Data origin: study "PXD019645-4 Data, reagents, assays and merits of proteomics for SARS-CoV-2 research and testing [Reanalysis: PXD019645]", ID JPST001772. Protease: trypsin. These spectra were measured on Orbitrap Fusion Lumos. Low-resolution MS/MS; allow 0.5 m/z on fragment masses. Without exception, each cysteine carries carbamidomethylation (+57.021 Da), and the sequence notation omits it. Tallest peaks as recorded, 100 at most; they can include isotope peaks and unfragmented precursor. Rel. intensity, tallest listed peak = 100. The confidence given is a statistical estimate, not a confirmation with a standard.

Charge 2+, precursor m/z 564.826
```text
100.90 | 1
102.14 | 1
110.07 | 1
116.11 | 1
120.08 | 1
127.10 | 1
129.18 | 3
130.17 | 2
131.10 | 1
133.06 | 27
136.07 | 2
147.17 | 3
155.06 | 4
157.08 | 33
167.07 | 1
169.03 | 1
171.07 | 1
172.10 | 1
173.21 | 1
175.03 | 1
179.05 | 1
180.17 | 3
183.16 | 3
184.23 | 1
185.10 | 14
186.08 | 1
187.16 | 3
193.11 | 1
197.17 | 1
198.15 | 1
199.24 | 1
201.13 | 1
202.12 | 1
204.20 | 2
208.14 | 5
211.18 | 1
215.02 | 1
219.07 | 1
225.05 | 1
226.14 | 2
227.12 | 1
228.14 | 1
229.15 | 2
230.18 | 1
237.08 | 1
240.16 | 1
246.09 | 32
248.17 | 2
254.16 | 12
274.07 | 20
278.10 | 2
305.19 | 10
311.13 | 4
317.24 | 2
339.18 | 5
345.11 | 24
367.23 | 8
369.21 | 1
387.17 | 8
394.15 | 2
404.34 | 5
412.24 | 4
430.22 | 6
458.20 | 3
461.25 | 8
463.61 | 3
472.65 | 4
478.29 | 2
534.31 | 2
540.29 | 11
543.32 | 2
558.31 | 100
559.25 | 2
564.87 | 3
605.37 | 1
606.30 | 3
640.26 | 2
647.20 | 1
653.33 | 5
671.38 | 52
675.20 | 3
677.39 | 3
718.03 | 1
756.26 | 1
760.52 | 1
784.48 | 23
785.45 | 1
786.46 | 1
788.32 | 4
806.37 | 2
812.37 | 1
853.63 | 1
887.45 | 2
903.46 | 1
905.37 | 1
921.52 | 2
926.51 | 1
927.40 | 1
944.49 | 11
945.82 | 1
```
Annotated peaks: 147.17 (y1+ +K), 305.19 (y3+ +GT), 404.34 (y4+ +V), 461.25 (y5+ +G), 558.31 (y6+ +P), 671.38 (y7+ +L), 784.48 (y8+ +I), 944.49 (y9+ +C), 472.65 (y9++), 185.10 (b2+ +AL), 345.11 (b3+ +C), 458.20 (b4+ +I), 129.18 (y1-H2O+), 387.17 (y4-NH3+), 540.29 (y6-H2O+), 653.33 (y7-H2O+), 806.37 (b8-H2O+), 157.08 (a2+), 317.24 (a3+), 430.22 (a4+), 543.32 (a5+), 559.25 (y6+ isotope), 785.45 (y8+ isotope)
Interpretation: ALCILPGVGTK
Certainty: high, 99%
Calculated mass: 1127.6373 Da | Cleavages seen: 8 of 10 | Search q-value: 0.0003 | Observed mass: 1127.637 Da